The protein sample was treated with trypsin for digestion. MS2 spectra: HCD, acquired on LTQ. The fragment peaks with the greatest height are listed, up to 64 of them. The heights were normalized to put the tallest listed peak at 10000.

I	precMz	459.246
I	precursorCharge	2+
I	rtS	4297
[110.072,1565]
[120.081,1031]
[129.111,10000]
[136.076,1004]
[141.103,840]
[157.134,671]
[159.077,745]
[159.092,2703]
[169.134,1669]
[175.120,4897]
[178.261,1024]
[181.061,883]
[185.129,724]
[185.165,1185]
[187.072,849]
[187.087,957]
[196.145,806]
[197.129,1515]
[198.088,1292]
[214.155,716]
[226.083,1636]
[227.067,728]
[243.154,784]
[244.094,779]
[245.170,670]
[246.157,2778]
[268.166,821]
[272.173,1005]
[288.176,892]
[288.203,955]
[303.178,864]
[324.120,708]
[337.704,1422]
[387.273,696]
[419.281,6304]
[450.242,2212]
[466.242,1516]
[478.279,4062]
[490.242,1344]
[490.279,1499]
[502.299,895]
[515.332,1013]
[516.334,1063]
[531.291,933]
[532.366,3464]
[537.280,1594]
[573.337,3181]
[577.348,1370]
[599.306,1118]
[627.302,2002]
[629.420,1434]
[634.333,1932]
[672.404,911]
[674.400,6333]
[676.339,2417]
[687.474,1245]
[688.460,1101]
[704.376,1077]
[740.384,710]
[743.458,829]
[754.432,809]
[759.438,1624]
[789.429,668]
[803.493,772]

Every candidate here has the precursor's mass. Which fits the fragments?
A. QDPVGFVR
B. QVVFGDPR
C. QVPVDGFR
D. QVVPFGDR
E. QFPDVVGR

The answer is A. b and y ion matches: 7 for A, 4 for B, 2 for C, 2 for D and 2 for E.

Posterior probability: 0.99
Peak annotations: [(175.12, "y1"), (478.28, "y4"), (577.35, "y5"), (674.40, "y6"), (337.70, "y6++"), (789.43, "y7"), (244.09, "b2"), (226.08, "b2-H2O"), (227.07, "b2-NH3"), (324.12, "b3-NH3"), (450.24, "parent-H2O++"), (120.08, "F immonium")]